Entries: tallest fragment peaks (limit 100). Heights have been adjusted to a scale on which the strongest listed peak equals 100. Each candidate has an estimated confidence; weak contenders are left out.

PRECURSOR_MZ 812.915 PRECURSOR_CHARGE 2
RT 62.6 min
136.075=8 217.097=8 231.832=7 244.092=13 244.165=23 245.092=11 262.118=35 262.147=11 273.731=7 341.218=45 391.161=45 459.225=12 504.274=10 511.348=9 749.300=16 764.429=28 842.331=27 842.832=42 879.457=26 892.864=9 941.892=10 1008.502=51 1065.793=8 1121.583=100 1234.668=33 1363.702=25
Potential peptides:
- FNEILEDFLELSR | very high
Modified residues: none
Formula: C74H113N17O24
Calculated monoisotopic mass: 1623.8144 Da
Share of listed intensity explained: 59%
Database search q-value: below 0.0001
Measured neutral mass: 1623.815 Da
Peak assignments: 244.092 = int NE | 245.092 = b2-NH3 | 262.118 = b2 | 262.147 = y2 | 391.161 = b3 | 504.274 = y4 | 764.429 = y6 | 879.457 = y7 | 1008.502 = y8 | 1121.583 = y9 | 1234.668 = y10

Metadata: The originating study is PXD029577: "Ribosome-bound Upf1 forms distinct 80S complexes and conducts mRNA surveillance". In terms of species, the sample is from Saccharomyces cerevisiae. Recorded for this sample: method: Orbitrap Fusion Lumos, C-terminal FLAG tag dataset. Protease: trypsin.